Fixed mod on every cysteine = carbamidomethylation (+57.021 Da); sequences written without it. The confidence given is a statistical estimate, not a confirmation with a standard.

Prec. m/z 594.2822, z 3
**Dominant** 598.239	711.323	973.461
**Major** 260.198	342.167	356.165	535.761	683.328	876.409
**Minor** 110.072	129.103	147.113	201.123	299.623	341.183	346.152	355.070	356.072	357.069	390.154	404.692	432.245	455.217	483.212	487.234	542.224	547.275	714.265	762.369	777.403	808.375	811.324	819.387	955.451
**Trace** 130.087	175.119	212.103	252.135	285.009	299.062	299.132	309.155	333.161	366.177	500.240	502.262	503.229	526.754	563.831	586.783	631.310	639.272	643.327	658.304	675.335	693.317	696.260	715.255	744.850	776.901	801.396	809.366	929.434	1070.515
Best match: [Gln->pyro-Glu]-QPHHDLPPGGSQDGDLK
Certainty: 99%
Close rivals: none in contention
Modifications: cyclisation to pyroglutamate on the N-terminus; Elemental formula: C76H113N23O27; Error: +4.0 ppm; Protein match: Carbohydrate sulfotransferase 8 (CHST8, Q9H2A9); Species: Homo sapiens; Neutral mass: 1779.825 Da; Order taken from the database: Q1-H3, G14-D15
Ion assignments: {"imm(H)": 110.072, "y1-18": 129.103, "y1-17": 130.087, "y1": 147.113, "int. PGG": 212.103, "int. PPG": 252.135, "y2": 260.198, "b5^2": 299.623, "int. PPGG": 309.155, "b3": 346.152, "b6^2": 356.165, "int. HDL": 366.177, "int. HHD": 390.154, "b7^2": 404.692, "y4": 432.245, "a4": 455.217, "b4": 483.212, "y10^2": 487.234, "y11-18^2": 526.754, "y11^2": 535.761, "int. PGGSQD": 542.224, "y5": 547.275, "b5": 598.239, "y6-17": 658.304, "y6": 675.335, "a6": 683.328, "b6-18": 693.317, "b6": 711.323, "y7": 762.369, "b7": 808.375, "y8": 819.387, "y9": 876.409, "y10-18": 955.451, "y10": 973.461, "y11": 1070.515}

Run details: The sample was sourced from Homo sapiens. The digesting enzyme was trypsin. Note that fragmentation was by HCD.